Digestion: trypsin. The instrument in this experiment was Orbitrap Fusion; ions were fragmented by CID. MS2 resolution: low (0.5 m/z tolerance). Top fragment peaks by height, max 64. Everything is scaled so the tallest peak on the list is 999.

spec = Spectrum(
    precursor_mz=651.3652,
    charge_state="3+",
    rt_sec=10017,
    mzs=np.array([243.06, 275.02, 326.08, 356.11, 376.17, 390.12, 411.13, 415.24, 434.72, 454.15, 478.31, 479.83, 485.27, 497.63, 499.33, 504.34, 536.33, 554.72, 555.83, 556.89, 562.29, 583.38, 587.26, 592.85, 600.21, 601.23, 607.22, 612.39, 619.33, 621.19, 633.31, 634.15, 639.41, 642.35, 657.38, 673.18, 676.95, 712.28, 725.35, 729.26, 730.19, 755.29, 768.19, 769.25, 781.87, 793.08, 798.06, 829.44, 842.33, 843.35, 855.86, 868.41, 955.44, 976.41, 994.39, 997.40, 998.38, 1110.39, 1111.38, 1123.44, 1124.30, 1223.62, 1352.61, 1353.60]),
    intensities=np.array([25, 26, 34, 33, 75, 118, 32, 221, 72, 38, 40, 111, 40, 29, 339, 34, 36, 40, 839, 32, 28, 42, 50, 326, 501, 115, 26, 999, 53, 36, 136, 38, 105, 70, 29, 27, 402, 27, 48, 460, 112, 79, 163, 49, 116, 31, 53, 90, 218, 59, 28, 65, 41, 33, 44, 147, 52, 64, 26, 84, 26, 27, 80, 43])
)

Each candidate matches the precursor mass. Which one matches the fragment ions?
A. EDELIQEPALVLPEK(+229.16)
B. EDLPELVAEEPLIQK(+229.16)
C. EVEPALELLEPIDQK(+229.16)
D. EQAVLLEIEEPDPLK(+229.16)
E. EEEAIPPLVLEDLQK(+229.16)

EVEPALELLEPIDQK(+229.16), listed as C. The counts of b and y ions that match are 7 for A, 5 for B, 14 for C, 2 for D and 3 for E.

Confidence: 99%
What each peak is: {"y1": 376.17, "y5²⁺": 415.24, "y6²⁺": 479.83, "y2": 504.34, "y7²⁺": 536.33, "b10²⁺": 562.29, "y8²⁺": 592.85, "y3": 619.33, "b6-H2O": 621.19, "b6": 639.41, "y9²⁺": 657.38, "b7": 768.19, "b7 13C": 769.25, "y12²⁺": 798.06, "y5": 829.44, "b9-H2O": 976.41, "b9": 994.39, "b10": 1123.44, "b10 13C": 1124.30}